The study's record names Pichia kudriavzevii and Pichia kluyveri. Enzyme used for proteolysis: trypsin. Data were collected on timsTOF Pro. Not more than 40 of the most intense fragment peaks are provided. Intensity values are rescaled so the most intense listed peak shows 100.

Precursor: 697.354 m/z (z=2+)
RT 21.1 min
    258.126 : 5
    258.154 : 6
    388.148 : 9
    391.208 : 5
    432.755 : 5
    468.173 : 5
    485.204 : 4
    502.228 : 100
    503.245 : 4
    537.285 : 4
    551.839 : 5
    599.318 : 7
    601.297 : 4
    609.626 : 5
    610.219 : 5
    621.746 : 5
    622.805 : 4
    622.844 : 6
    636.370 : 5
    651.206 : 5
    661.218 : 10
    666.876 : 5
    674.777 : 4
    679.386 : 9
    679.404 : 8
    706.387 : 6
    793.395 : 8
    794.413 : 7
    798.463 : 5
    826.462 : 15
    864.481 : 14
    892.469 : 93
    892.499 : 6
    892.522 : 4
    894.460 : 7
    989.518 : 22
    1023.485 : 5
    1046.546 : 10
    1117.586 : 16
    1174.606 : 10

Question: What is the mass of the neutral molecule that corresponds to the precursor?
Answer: It comes to 1392.693 Da, via (m/z − 1.00728) × 2.

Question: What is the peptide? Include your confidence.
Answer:
- AWIDLHGVPGSQN 0.90

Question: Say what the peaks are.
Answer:
b2 258.126
y4-NH3 388.148
internal-HGVP 391.208
y5-NH3 485.204
y5 502.228
y10-H2O^2 503.245
b5 599.318
y6 601.297
b12-NH3^2 622.805
b7 793.395
b8 892.469
b9 989.518
y10 1023.485
b10 1046.546